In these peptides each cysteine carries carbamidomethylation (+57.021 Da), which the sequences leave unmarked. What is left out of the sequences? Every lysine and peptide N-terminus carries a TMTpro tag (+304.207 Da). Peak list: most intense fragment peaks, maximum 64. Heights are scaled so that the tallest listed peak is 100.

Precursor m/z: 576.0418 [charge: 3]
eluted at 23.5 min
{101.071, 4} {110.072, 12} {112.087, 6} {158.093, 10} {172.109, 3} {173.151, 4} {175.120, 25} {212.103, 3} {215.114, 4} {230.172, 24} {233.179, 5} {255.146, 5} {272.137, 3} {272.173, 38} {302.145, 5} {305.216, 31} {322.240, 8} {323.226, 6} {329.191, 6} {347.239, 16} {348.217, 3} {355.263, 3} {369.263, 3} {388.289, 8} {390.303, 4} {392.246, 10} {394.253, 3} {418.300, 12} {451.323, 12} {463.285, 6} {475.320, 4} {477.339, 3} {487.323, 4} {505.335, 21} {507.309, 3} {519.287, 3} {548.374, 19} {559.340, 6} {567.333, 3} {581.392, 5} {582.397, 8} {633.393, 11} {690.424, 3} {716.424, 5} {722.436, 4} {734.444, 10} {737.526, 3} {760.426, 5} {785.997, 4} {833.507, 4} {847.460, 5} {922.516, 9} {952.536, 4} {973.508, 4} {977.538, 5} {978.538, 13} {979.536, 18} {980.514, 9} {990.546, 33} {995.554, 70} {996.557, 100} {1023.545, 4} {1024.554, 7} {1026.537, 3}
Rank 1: KPAVSSPK
Reliability: good, 90%
Formula: C60[13C]21H139N13[15N]6O20
Monoisotopic mass: 1725.0970 Da
Error: +3.8 ppm
Intensity explained: 10%
Bonds covered: 4 of 7
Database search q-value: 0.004
Measured neutral mass: 1725.104 Da
Residues whose order the peaks leave open: P2-V4
Interpreted peaks:
ion	m/z
cleaved tag	305.216
y2	548.374
y1	451.323
y4	722.436
b1	737.526
b1++	369.263
Probable second peptide in the scan: SLQTVSGR (2+, m/z 576.34): y1 175.120, b2 505.335, y5 519.287, b3 633.393, b4 734.444, b5 833.507

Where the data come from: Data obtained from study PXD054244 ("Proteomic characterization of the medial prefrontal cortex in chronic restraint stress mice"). Taxon: Mus musculus. Experimental condition: material: medial prefrontal cortex. Protein digestion was performed with trypsin. Mass spectrometer: Orbitrap Fusion Lumos.